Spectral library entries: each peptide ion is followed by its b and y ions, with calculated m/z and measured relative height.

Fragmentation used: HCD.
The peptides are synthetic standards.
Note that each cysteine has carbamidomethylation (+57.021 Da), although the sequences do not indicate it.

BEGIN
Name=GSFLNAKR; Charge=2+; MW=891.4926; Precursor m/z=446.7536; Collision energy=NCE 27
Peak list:
145.061/73 <b2>
175.119/165 <y1>
244.651/18 <y4++>
292.129/155 <b3>
301.193/220 <y5++>
303.214/75 <y2>
374.251/187 <y3>
374.727/621 <y6++>
405.213/39 <b4>
418.243/208 <y7++>
488.294/999 <y4>
519.256/12 <b5>
590.293/15 <b6>
601.378/784 <y5>
748.446/275 <y6>
END

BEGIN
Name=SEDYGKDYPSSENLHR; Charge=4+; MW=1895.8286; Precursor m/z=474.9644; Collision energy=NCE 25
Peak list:
156.593/6 <y2++>
175.119/50 <y1>
213.135/5 <y3++>
217.082/292 <b2>
270.156/27 <y4++>
312.178/80 <y2>
313.826/157 <y8+++>
332.109/75 <b3>
334.677/21 <y5++>
368.181/5 <y9+++>
378.193/62 <y6++>
398.161/9 <b7++>
421.709/116 <y7++>
425.262/43 <y3>
449.221/9 <y11+++>
468.229/119 <y12+++>
470.236/505 <y8++>
522.583/247 <y13+++>
539.305/89 <y4>
551.767/50 <y9++>
560.925/999 <y14+++>
603.939/84 <y15+++>
609.281/56 <y10++>
668.347/45 <y5>
673.328/8 <y11++>
701.839/166 <y12++>
755.379/105 <y6>
783.371/17 <y13++>
795.316/100 <b7>
842.411/84 <y7>
939.464/31 <y8>
958.379/54 <b8>
1102.528/6 <y9>
1142.464/8 <b10>
END

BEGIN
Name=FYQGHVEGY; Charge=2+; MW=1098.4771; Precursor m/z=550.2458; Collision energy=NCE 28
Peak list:
182.081/693 <y1>
239.103/579 <y2>
311.139/423 <b2>
366.677/21 <b6++>
368.145/53 <y3>
395.180/61 <y7++>
431.198/62 <b7++>
439.198/86 <b3>
459.709/63 <b8++>
467.214/59 <y4>
476.712/190 <y8++>
604.273/179 <y5>
633.278/180 <b5>
661.294/531 <y6>
732.346/204 <b6>
789.353/999 <y7>
861.389/430 <b7>
918.410/322 <b8>
952.416/503 <y8>
END

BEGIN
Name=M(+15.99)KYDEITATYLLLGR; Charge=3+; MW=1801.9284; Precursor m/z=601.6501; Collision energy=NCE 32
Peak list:
175.119/128 <y1>
232.140/348 <y2>
276.138/65 <b2>
286.200/8 <y5++>
342.139/27 <b5++>
345.224/532 <y3>
367.732/21 <y6++>
398.681/22 <b6++>
418.255/9 <y7++>
439.201/48 <b3>
449.205/178 <b7++>
458.309/952 <y4>
484.723/41 <b8++>
535.247/69 <b9++>
554.228/60 <b4>
571.393/999 <y5>
616.779/16 <b10++>
673.321/15 <b11++>
683.271/388 <b5>
734.456/646 <y6>
796.355/338 <b6>
828.454/15 <y14++>
835.504/545 <y7>
897.402/106 <b7>
906.541/286 <y8>
968.439/92 <b8>
1007.588/175 <y9>
1069.487/81 <b9>
1232.550/54 <b10>
1345.634/20 <b11>
END

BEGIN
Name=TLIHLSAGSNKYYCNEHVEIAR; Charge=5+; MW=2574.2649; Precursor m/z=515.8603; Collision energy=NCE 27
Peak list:
175.119/145 <y1>
215.139/473 <b2>
333.203/56 <b6++>
359.240/76 <y3>
362.709/98 <y6++>
465.282/150 <b4>
484.251/103 <y8++>
488.283/281 <y4>
527.921/119 <y12+++>
564.267/210 <y9++>
594.946/123 <y14+++>
613.953/380 <y15+++>
637.632/330 <y16+++>
645.798/491 <y10++>
666.643/999 <y17+++>
704.337/965 <y18+++>
724.410/194 <y6>
727.330/436 <y11++>
750.024/220 <y19+++>
791.378/81 <y12++>
999.460/62 <y17++>
END

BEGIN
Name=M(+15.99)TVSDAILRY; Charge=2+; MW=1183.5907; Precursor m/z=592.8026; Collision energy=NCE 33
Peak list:
182.081/26 <y1>
249.090/402 <b2>
338.182/94 <y2>
348.159/153 <b3>
435.191/9 <b4>
451.266/161 <y3>
468.761/3 <y8++>
502.266/18 <b9++>
550.218/10 <b5>
564.350/143 <y4>
621.255/7 <b6>
635.388/382 <y5>
750.414/244 <y6>
837.446/999 <y7>
847.423/16 <b8>
936.515/456 <y8>
1003.524/6 <b9>
1037.563/117 <y9>
END

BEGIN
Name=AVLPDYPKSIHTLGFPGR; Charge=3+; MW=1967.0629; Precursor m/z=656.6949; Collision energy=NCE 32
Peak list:
171.113/769 <b2>
175.119/179 <y1>
284.197/114 <b3>
329.193/273 <y3>
374.211/133 <y7++>
533.283/481 <y5>
606.846/139 <y11++>
646.367/412 <y6>
655.372/564 <y12++>
736.904/491 <y13++>
747.415/265 <y7>
794.418/214 <y14++>
842.944/999 <y15++>
884.474/342 <y8>
884.488/342 <b8>
899.486/149 <y16++>
1084.590/211 <y10>
1084.604/211 <b10>
1309.738/139 <y12>
END

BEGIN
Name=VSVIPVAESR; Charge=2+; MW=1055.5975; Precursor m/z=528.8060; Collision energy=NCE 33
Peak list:
175.119/80 <y1>
187.108/97 <b2>
262.151/50 <y2>
286.176/194 <b3>
329.680/180 <y6++>
386.222/26 <y7++>
391.194/15 <y3>
399.260/28 <b4>
462.231/62 <y4>
561.299/42 <y5>
658.352/999 <y6>
771.436/100 <y7>
870.504/77 <y8>
957.536/41 <y9>
END

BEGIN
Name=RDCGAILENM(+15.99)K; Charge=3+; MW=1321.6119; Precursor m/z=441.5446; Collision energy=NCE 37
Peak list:
147.113/241 <y1>
216.587/18 <b3++>
245.097/16 <b4++>
272.135/31 <b2>
294.148/119 <y2>
408.191/164 <y3>
432.166/107 <b3>
489.187/669 <b4>
537.234/192 <y4>
560.225/999 <b5>
650.318/203 <y5>
673.309/281 <b6>
786.393/64 <b7>
END